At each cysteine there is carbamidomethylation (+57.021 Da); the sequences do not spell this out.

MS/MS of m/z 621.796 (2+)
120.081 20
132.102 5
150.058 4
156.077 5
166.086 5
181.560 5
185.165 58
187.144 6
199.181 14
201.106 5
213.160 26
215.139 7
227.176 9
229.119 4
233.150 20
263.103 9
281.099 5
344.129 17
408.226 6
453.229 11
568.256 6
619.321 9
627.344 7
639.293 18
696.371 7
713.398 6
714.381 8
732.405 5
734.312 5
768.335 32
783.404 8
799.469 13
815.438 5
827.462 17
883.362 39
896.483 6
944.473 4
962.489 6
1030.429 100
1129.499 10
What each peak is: 166.086 = y1, 453.229 = y3, 568.256 = y4, 639.293 = y5, 768.335 = y6, 883.362 = y7, 1030.429 = y8, 1129.499 = y9, 213.160 = b2, 185.165 = a2, 263.103 = internal-FD, 120.081 = imm. F
Hits:
1. LVFDEADRMF (prob. 99%)
Modified residues: none
Elemental formula: C56H83N13O17S
Monoisotopic mass: 1241.5751 Da
Share of listed intensity explained: 60%
Source protein: ATP-dependent RNA helicase DDX42 (DDX42, Q86XP3)
Taxon: Homo sapiens

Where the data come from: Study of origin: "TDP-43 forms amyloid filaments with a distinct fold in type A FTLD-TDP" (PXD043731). Sample source (organism): Homo sapiens. The protease here was chymotrypsin. The instrument was Orbitrap Eclipse, and the fragmentation method was HCD.